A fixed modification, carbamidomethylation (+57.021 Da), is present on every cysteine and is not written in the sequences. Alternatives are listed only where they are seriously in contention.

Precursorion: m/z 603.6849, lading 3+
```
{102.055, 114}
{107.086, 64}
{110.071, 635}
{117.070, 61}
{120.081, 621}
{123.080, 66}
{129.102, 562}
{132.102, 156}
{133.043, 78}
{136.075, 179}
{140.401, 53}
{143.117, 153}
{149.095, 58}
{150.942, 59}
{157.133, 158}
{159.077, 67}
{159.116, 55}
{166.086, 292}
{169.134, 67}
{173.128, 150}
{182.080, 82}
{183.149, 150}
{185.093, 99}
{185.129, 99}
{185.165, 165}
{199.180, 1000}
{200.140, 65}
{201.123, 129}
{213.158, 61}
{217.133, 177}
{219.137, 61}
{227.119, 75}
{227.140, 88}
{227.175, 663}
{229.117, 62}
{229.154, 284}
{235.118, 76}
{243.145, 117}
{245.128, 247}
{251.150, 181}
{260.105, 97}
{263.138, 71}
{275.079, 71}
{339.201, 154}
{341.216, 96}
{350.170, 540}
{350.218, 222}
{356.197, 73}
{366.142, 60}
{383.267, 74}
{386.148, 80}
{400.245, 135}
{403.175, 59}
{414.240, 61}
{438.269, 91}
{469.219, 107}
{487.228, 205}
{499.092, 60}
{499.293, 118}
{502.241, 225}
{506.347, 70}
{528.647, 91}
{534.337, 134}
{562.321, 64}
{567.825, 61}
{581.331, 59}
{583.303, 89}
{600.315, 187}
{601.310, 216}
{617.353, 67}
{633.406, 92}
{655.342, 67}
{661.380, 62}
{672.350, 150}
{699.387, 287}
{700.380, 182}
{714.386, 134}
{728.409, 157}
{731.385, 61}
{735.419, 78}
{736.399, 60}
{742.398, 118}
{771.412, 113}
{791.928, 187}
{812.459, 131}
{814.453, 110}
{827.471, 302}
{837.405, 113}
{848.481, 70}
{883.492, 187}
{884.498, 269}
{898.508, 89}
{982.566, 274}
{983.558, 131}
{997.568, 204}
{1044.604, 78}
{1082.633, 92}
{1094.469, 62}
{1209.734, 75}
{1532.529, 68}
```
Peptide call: ILVCNKVVAIVLHPFS, almost certain
Modified residues: only the fixed ones
Elemental formula: C85H141N21O20S
Calculated monoisotopic mass: 1808.0382 Da
Error: -3.0 ppm
Bond coverage: 12 of 15
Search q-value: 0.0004
From protein: Guided entry of tail-anchored proteins factor 1 (GET1, O00258)
Protein's organism: Homo sapiens
Annotation:
imm(H): 110.071
imm(F): 120.081
imm(C(cam)): 133.043
AI-28 internal: 157.133
AI internal: 185.129
LV-28 internal: 185.165
a2: 199.180
LV internal: 213.158
PF-28 internal: 217.133
b2: 227.175
HP internal: 235.118
NK internal: 243.145
PF internal: 245.128
LH internal: 251.150
VC internal: 260.105
CN internal: 275.079
y3: 350.170
VLH internal: 350.218
b6-17^2+: 356.197
CNK internal: 403.175
b7^2+: 414.240
y4-18: 469.219
y4: 487.228
b9^2+: 499.293
VCNK internal: 502.241
b5: 600.315
y6: 699.387
b6: 728.409
y13^2+: 742.398
y14^2+: 791.928
y7: 812.459
b7: 827.471
y15^2+: 848.481
y8: 883.492
y9: 982.566
b9: 997.568
b11: 1209.734

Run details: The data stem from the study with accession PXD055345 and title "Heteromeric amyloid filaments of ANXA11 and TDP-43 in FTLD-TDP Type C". This one is from Homo sapiens. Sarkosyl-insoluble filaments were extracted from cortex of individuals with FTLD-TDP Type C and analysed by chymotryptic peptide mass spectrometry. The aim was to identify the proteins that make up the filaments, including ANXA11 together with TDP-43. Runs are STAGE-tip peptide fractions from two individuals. Experimental condition: material: prefrontal cortex, sarkosyl-insoluble filament extract; clinical group: FTLD-TDP type C; extract: sarkosyl-insoluble, chymotrypsin digest; fraction: 5. Proteolysis: chymotrypsin. Precursors were fragmented using HCD; instrument: Q Exactive Plus.